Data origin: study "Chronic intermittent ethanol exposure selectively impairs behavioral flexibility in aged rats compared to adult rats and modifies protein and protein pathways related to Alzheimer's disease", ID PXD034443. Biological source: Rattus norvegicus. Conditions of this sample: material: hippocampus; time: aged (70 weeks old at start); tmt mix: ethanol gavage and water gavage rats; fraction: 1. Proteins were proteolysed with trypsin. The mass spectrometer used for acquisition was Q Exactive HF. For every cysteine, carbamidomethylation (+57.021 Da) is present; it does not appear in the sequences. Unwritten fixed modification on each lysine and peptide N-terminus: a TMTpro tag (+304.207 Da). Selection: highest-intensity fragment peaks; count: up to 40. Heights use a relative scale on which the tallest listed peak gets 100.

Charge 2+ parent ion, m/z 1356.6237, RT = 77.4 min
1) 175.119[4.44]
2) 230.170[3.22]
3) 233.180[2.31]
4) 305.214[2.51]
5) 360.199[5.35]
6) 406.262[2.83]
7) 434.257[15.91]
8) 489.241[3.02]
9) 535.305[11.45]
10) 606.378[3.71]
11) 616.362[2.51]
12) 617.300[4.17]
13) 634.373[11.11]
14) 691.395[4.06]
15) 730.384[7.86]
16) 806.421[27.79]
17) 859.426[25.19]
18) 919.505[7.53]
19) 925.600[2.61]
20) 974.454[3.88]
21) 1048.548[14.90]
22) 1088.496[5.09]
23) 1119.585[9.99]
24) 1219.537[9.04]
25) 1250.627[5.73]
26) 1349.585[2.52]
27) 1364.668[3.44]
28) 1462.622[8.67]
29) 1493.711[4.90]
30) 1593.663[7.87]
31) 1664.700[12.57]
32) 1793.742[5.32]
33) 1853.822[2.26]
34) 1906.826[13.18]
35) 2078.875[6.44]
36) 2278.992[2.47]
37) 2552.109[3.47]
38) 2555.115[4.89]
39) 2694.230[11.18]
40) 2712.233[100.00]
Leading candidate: ETVGDLEAMNEMNDELQENAR
Confidence: high
Not ruled out: none found
PTMs: only the fixed ones; Mass error: -0.4 ppm; Intensity explained: 92%; Cleavages seen: 19 of 20; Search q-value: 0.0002; Observed mass: 2711.233 Da; Order not fixed by the main ion series: N19-A20
Fragment assignments:
175.119 → y1 +R
360.199 → y3 +NA
489.241 → y4 +E
617.300 → y5 +Q
730.384 → y6 +L
859.426 → y7 +E
974.454 → y8 +D
1088.496 → y9 +N
1219.537 → y10 +M
1462.622 → y12 +NE
1593.663 → y13 +M
1664.700 → y14 +A
1793.742 → y15 +E
1906.826 → y16 +L
2078.875 → y18 +GD
2278.992 → y20 +TV
434.257 → b1 +E
535.305 → b2 +T
634.373 → b3 +V
691.395 → b4 +G
806.421 → b5 +D
919.505 → b6 +L
1048.548 → b7 +E
1119.585 → b8 +A
1250.627 → b9 +M
1364.668 → b10 +N
1493.711 → b11 +E
1853.822 → b14 +MND
616.362 → b3-H2O
406.262 → a1
606.378 → a3
2712.233 → precursor
305.214 → intact tag